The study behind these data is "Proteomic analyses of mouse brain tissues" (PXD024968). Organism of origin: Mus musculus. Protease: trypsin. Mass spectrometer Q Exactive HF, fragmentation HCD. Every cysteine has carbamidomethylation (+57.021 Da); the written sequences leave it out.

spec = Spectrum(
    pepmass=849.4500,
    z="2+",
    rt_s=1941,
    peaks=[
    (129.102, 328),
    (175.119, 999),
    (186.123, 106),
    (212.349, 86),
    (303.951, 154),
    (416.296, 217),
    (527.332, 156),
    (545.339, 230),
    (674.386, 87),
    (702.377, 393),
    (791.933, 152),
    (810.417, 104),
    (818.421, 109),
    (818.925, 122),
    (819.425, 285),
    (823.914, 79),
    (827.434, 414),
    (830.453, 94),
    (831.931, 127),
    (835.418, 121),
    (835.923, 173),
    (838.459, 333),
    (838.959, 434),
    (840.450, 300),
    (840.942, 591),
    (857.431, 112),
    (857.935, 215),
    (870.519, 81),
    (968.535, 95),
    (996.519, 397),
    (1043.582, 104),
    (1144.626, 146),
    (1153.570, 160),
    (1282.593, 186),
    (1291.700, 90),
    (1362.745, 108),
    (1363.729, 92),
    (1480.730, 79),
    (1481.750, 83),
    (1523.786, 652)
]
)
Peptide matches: no peptide assigned
Precursor neutral mass: 1696.885 Da